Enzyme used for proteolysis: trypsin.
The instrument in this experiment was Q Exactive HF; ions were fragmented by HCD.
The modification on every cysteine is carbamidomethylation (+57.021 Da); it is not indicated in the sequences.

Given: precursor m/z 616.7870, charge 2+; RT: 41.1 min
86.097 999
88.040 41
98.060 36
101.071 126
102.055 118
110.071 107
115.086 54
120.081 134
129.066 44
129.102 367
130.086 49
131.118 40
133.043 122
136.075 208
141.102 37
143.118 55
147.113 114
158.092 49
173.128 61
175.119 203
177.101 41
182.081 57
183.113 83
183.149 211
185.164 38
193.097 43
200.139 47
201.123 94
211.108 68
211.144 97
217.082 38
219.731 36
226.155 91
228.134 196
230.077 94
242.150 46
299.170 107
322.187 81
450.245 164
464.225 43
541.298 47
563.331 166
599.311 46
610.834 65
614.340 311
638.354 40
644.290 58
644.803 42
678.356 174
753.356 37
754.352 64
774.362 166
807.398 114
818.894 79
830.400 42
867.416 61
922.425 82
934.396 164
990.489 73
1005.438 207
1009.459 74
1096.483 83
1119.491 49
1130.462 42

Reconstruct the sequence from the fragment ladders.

Precursor: m/z 616.7870; charge: 2+; neutral mass: 1231.559 Da.

In the y series, reading runs from the C-terminus and begins at water plus a proton (19.018):
y1 175.119: +156.101 = R
y? 614.340: +439.221 = an unassigned stretch
y? 934.396: +320.056 = possibly C(+57.02) + C(+57.02)
y? 1005.438: +71.042 = A
y? 1119.491: +114.053 = N
Step from the final y ion to the whole peptide (MH+): 113.08 = L/I

Series: b; read from: N-terminus; start: a proton (1.007):
b2 228.134: +227.127 = a gap that fits A + R, or L/I + N, or Q + V (order open)
b3 299.170: +71.036 = A

From these steps alone: LNA[320.056][439.221]R. Read L as L or I.

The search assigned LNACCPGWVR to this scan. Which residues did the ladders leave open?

The gap of 320.056 is C(cam)C(cam), calculated 320.061.
The gap of 439.221 is PGWV, calculated 439.222.
Total: 1231.559 Da calculated, 1231.559 Da from the precursor.

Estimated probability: 0.99
Fragment assignments: 86.10 [imm L/I]; 614.34 [y5]; 1005.44 [y8]; 175.12 [y1]; 228.13 [b2]; 934.40 [y7]; 133.04 [imm C(cam)]; 299.17 [b3]; 211.11 [b2-NH3]; 1119.49 [y9]; 158.09 [y1-NH3]; 200.14 [a2]